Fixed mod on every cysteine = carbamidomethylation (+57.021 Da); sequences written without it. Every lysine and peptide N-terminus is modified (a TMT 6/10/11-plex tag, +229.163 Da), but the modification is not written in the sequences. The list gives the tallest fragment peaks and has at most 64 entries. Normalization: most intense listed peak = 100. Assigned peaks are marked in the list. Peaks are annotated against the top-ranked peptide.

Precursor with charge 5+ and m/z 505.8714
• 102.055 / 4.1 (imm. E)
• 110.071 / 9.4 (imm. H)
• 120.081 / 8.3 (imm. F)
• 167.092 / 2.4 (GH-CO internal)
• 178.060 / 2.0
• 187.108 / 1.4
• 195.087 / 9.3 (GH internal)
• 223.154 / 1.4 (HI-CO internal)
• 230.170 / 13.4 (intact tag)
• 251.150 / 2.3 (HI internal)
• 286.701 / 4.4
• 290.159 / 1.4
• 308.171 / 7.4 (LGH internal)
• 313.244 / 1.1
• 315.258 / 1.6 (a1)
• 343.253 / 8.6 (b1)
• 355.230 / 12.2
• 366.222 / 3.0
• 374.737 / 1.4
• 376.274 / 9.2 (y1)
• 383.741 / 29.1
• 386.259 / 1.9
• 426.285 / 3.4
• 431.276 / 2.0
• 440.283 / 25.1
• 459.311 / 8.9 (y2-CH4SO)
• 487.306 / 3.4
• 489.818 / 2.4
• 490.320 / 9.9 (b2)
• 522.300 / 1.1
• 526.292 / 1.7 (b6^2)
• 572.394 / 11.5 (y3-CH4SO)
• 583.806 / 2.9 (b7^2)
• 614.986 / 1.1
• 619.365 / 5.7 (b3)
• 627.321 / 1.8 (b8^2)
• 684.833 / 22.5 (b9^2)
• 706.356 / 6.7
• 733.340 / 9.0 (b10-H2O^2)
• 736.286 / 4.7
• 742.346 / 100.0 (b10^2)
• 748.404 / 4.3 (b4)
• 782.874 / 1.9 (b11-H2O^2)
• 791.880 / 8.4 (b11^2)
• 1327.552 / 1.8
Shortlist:
1. LFEEFRDSDDVLGHIM(ox)K (prob. 99%)
Elemental formula: C107[13C]8H179N25[15N]2O34S
Monoisotopic mass: 2524.3038 Da
Precursor mass error: +6.7 ppm
From protein: Protein timeless homolog (TIMELESS, Q9UNS1)
Taxon: Homo sapiens
Neutral mass: 2524.321 Da

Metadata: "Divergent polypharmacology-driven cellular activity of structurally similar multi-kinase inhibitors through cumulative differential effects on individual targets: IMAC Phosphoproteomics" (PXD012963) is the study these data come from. Sample from Homo sapiens. Sample conditions: strain: NCI-H1155; material: cells; health: lung cancer cell line; dose: 1 µM; time: 3 h; extract: IMAC phosphopeptide enrichment; tmt channels: DMSO vehicle, foretinib, cabozantinib (duplicates each). The proteins had been digested by trypsin. These spectra were measured on Q Exactive.